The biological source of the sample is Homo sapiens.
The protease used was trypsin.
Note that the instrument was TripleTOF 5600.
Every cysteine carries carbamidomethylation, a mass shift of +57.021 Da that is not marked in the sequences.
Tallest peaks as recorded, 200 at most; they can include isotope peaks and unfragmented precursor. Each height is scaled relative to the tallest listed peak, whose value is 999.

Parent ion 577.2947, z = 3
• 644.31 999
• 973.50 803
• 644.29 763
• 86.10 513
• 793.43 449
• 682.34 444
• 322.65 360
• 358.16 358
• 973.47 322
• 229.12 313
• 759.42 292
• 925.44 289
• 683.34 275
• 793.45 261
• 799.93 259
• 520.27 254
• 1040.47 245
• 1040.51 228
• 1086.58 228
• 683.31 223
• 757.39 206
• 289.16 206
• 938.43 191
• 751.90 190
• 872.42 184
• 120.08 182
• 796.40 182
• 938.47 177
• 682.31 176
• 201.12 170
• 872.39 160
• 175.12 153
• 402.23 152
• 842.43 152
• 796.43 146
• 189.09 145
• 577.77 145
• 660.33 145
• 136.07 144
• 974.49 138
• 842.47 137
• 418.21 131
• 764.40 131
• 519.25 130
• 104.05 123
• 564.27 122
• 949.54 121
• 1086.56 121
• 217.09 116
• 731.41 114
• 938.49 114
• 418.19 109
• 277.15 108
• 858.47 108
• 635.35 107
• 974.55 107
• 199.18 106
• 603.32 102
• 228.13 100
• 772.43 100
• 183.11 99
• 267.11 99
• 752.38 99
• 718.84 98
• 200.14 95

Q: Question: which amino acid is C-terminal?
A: It is arginine (R).

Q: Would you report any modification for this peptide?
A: No reportable modification.

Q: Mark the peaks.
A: y1 at 175.12, y3 at 418.21, y5 at 644.31, y5²⁺ at 322.65, y6 at 757.39, y7 at 872.42, y13²⁺ at 764.40, y14²⁺ at 799.93, b5 at 603.32, b6 at 660.33, b8 at 858.47, b9 at 973.50, b10 at 1086.58, Imm-L/I at 86.10, Imm-M at 104.05, Imm-F at 120.08

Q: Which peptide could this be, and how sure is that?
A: MAFRPGVVDLPEENR [confident, 99%]

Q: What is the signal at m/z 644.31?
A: m/z 644.31 is labelled y5, which refers to the last 5 residues (PEENR), charge 1+.